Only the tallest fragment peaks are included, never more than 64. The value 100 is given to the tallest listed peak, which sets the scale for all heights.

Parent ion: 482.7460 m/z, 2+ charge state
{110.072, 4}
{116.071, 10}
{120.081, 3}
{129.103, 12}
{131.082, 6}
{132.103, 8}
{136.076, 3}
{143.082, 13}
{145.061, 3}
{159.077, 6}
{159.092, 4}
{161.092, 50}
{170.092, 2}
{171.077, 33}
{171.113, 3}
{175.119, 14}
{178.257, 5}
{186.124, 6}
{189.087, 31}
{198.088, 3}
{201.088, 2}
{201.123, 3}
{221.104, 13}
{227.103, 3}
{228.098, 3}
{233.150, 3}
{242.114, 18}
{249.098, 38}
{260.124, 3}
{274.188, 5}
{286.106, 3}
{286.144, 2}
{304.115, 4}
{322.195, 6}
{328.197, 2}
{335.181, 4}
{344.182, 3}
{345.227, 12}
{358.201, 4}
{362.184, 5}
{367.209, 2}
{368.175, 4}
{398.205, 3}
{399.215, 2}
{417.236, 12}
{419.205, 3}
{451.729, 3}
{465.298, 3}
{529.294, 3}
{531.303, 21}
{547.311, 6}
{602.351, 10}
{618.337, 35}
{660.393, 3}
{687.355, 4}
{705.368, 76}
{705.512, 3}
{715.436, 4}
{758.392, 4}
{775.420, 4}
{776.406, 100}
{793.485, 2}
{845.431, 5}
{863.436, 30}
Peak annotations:
175.119: y1 +R
274.188: y2 +V
345.227: y3 +A
531.303: y4 +W
618.337: y5 +S
705.368: y6 +S
776.406: y7 +A
863.436: y8 +S
189.087: b2 +TS
260.124: b3 +A
328.197: y3-NH3
687.355: y6-H2O
344.182: y6-H2O²⁺
758.392: y7-H2O
845.431: y8-H2O
171.077: b2-H2O
242.114: b3-H2O
161.092: a2
131.082: internal-SA-CO
159.077: internal-SA
171.113: internal-AV
159.092: immonium W
Peptide call: TSASSWAVR
Assignment confidence: 0.99
Other possibilities: -
Modified residues: none
Bonds covered: 8 of 8
From protein: Protein SCAF11 (SCAF11, Q99590)
Protein's organism: Homo sapiens
Neutral mass: 963.477 Da

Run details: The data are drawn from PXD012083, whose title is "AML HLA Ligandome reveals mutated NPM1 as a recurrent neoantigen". The sample was obtained from Homo sapiens. Sample details: clinical group: acute myeloid leukemia; extract: HLA-bound peptides (immunoprecipitation). The workflow contained no protease digestion step. The fragments were produced by HCD.